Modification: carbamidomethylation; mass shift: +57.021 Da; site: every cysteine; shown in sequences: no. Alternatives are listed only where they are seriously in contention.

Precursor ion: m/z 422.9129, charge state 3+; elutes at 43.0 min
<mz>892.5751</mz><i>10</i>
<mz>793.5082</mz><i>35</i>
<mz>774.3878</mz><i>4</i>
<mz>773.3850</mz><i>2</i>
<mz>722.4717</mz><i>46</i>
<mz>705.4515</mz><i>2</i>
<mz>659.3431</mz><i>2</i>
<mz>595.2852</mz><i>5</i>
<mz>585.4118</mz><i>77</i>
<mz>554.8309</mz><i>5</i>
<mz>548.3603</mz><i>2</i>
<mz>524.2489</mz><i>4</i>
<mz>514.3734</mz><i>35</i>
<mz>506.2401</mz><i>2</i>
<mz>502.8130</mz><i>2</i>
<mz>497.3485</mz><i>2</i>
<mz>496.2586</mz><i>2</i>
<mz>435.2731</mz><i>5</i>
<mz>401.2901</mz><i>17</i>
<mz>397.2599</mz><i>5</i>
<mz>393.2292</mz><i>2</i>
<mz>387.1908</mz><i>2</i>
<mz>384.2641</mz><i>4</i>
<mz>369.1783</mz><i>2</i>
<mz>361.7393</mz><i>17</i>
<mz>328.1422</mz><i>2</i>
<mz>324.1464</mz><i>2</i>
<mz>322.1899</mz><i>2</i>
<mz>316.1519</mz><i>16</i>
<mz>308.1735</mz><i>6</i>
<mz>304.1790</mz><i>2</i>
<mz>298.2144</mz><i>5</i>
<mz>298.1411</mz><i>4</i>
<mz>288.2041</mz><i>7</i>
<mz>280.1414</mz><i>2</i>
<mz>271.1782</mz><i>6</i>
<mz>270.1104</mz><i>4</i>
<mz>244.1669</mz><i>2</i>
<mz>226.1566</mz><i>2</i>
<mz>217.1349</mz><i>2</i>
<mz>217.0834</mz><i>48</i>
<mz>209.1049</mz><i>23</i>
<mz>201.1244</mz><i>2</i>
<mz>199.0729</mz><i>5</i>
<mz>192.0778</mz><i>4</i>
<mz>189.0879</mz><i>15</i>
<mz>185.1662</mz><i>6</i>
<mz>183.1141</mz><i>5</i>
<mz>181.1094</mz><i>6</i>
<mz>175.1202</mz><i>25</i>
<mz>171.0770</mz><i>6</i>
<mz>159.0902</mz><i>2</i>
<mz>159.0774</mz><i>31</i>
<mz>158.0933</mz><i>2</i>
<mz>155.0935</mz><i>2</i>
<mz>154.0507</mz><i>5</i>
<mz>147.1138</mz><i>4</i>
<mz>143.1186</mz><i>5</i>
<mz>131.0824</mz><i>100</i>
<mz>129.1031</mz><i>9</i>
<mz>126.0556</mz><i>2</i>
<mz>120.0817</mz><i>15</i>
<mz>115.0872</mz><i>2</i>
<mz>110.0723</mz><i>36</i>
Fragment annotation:
m/z 175.1202: y1
m/z 288.2041: y2
m/z 401.2901: y3
m/z 514.3734: y4
m/z 585.4118: y5
m/z 722.4717: y6
m/z 361.7393: y6++
m/z 793.5082: y7
m/z 397.2599: y7++
m/z 892.5751: y8
m/z 554.8309: y10++
m/z 159.0774: b2
m/z 158.0933: y1-NH3
m/z 271.1782: y2-NH3
m/z 384.2641: y3-NH3
m/z 497.3485: y4-NH3
m/z 705.4515: y6-NH3
m/z 131.0824: a2
m/z 181.1094: int(AH-CO)
m/z 189.0879: int(SE-CO)
m/z 199.0729: int(SE-H2O)
m/z 209.1049: int(AH)
m/z 217.0834: int(SE)
m/z 280.1414: int(AHA)
m/z 298.1411: int(SEV-H2O)
m/z 298.2144: int(ALL)
m/z 308.1735: int(VAH)
m/z 316.1519: int(SEV)
m/z 322.1899: int(HAL)
m/z 387.1908: int(ASEV)
m/z 393.2292: int(AHAL)
m/z 435.2731: int(HALL)
m/z 110.0723: Imm-H
Matches:
1. SASEVAHALLLR - 99%
Modified residues: none
Elemental formula: C55H95N17O17
Error: +6.1 ppm
Cleavages seen: 9 of 11
From protein: Ceramide kinase-like protein (CERKL, Q49MI3)
Neutral mass: 1265.717 Da

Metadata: The origin of the sample is Homo sapiens. For these spectra the fragmentation method was HCD.